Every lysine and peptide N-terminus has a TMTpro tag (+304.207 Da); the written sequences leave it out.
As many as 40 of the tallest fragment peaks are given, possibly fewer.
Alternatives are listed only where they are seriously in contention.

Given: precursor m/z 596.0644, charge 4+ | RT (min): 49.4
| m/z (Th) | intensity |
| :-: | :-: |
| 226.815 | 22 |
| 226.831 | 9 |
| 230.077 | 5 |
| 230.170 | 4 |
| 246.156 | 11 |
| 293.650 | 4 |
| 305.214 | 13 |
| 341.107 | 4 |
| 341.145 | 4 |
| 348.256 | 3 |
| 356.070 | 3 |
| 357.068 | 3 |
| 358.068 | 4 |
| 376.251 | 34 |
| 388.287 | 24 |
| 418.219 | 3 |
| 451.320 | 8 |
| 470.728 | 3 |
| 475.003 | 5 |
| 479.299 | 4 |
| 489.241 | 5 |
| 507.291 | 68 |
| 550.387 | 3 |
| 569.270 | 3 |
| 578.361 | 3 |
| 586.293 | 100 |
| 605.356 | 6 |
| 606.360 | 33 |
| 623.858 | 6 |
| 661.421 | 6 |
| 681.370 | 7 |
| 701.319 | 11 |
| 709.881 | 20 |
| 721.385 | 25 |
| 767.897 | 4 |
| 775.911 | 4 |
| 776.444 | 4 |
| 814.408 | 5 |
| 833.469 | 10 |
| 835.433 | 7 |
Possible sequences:
1. AMVDNQGDKIDPNEAR (prob. 99%)
PTMs: only the fixed ones | Chemical formula: C87[13C]14H167N25[15N]4O34S | Calculated mass: 2380.2302 Da | Cleavages seen: 13 of 15 | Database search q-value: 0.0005 | Taxon: Bdellovibrio bacteriovorus | Precursor neutral mass: 2380.228 Da
Matched peaks: int(DN) 230.08, y2 246.16, y5^2 293.65, intact tag 305.21, int(PNE) 341.15, a1 348.26, b1 376.25, a2 479.30, y4 489.24, b2 507.29, y5-NH3 569.27, a3 578.36, y5 586.29, int(GDK) 605.36, b3 606.36, y8^2 623.86, int(DKI) 661.42, y9^2 681.37, y6 701.32, y10^2 709.88, b4 721.39, b9-NH3^2 775.91, int(DKID) 776.44, y7 814.41, b5 835.43

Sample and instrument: Sample source (organism): Bdellovibrio bacteriovorus HD100. Proteins were proteolysed with trypsin. Data were collected on Orbitrap Fusion Lumos.